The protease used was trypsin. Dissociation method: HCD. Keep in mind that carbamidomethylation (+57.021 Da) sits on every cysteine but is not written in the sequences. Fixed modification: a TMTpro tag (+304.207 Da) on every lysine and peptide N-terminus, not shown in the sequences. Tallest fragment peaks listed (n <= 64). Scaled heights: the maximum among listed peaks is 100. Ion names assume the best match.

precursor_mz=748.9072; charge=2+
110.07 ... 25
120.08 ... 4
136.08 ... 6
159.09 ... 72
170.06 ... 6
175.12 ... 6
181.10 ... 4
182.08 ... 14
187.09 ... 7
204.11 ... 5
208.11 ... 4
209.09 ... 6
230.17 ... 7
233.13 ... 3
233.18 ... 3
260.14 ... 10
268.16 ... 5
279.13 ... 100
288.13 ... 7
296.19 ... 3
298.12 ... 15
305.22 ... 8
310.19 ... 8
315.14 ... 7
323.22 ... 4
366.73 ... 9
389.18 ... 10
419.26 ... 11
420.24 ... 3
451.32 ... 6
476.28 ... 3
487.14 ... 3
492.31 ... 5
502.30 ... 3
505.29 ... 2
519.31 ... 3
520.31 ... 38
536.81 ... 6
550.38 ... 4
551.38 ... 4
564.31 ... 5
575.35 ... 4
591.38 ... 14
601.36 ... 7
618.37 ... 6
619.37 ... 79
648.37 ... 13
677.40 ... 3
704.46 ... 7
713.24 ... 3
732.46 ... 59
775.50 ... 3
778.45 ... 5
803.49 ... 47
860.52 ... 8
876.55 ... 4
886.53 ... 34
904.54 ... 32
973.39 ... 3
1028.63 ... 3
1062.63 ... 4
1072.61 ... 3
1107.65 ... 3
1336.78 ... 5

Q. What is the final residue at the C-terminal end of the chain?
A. Tyrosine, symbol Y.

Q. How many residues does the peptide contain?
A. 10 residues long.

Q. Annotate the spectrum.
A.
182.08,y1
279.13,y2
419.26,b1
520.31,b2
619.37,b3
732.46,b4
803.49,b5
904.54,b6
389.18,y3-H2O
502.30,b2-H2O
601.36,b3-H2O
886.53,b6-H2O
1072.61,b7-H2O
492.31,a2
591.38,a3
704.46,a4
775.50,a5
876.55,a6
260.14,internal-TW-CO
288.13,internal-TW
315.14,internal-WQ
136.08,imm(Y)
159.09,imm(W)
305.22,whole tag

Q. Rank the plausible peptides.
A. NTVLATWQPY (very strong)

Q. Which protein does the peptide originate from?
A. Eukaryotic translation initiation factor 2A (EIF2A, Q9BY44), residues 87 to 96.

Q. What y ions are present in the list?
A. y1 and y2.

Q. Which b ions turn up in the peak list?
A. b1, b2, b3, b4, b5 and b6.